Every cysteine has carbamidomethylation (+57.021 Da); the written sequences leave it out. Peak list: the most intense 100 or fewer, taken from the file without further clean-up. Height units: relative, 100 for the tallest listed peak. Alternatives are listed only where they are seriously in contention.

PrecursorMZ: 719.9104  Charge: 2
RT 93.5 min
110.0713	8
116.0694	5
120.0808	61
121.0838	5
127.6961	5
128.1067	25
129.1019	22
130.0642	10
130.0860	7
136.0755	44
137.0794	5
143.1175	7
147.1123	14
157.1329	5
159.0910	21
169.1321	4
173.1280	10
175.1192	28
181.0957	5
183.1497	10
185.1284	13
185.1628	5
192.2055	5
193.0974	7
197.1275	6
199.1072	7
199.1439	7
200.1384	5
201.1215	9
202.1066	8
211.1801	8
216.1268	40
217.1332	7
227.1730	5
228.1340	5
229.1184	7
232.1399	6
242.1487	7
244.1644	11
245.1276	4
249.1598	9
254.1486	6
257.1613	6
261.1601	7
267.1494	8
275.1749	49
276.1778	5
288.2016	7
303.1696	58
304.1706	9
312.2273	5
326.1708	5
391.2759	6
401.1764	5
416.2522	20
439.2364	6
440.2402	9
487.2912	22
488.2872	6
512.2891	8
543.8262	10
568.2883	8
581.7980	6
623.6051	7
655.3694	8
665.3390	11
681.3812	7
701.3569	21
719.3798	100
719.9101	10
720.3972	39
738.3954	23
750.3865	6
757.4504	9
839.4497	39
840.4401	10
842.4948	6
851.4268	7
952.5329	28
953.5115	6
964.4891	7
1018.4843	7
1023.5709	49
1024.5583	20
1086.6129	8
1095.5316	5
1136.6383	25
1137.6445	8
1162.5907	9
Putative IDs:
- [Acetyl]-LFIALTGLQHAGR (likely)
Measured neutral mass: 1437.806 Da
Explained peaks: 175.12 y1, 232.14 y2, 440.24 y4, 568.29 y5, 681.38 y6, 738.40 y7, 839.45 y8, 952.53 y9, 1023.57 y10, 512.29 y10++, 303.17 b2, 416.25 b3, 487.29 b4, 1136.64 b10, 128.11 a1, 275.17 a2, 719.91 p++, 157.13 internal-IA-CO, 185.13 internal-IA, 242.15 internal-LQ, 261.16 internal-FI, 110.07 immonium H, 120.08 immonium F, 121.08 immonium F 13C, 276.18 a2 13C, 304.17 b2 13C, 1137.64 b10 13C

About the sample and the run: Taxonomy: Mus musculus. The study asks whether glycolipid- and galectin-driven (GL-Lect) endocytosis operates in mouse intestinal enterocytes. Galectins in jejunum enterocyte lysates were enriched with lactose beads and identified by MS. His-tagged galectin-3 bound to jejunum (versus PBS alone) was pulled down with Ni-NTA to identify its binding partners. Conditions of this sample: strain: C57BL/6; material: jejunum enterocytes. Peptides were produced with trypsin as the protease. These are HCD spectra.